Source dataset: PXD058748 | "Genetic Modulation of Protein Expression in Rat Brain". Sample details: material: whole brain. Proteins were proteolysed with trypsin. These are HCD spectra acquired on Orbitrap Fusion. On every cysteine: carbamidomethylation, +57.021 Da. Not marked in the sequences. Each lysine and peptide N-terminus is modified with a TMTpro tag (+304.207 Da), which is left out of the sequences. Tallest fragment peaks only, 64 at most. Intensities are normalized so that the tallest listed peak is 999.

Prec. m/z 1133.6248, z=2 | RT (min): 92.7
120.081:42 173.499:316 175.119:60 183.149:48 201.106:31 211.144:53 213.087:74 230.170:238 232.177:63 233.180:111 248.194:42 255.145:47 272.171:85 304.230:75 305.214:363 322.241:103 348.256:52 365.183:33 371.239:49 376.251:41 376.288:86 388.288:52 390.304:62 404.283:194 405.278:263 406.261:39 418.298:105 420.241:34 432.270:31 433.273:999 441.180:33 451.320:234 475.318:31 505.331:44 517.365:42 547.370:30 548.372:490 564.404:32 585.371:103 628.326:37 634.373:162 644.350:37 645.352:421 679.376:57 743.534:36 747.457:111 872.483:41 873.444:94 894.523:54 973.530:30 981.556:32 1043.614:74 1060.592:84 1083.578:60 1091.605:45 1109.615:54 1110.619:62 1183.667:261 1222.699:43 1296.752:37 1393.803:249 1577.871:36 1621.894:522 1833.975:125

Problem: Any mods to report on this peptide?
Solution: No, nothing to report.

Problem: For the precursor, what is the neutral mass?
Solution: Mass (neutral) 2265.235 Da, computed as (m/z − 1.00728) × 2.

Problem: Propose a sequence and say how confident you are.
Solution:
* QPDPMPLPLTASETLVPR [very strong]

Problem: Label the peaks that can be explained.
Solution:
| m/z | ion |
|---|---|
| 175.119 | y1 |
| 272.171 | y2 |
| 371.239 | y3 |
| 585.371 | y5 |
| 872.483 | y8 |
| 973.530 | y9 |
| 1183.667 | y11 |
| 1296.752 | y12 |
| 1393.803 | y13 |
| 1621.894 | y15 |
| 1833.975 | y17 |
| 433.273 | b1 |
| 645.352 | b3 |
| 873.444 | b5 |
| 1083.578 | b7 |
| 255.145 | y2-NH3 |
| 628.326 | b3-NH3 |
| 405.278 | a1 |
| 183.149 | int PL-CO |
| 211.144 | int PL |
| 213.087 | int PD |
| 441.180 | int PDPM |
| 305.214 | intact tag |

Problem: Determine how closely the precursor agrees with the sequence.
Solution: Compared with the calculated m/z (1133.6254), the error amounts to -0.6 ppm.

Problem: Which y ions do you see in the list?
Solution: y1, y2, y3, y5, y8, y9, y11, y12, y13, y15 and y17.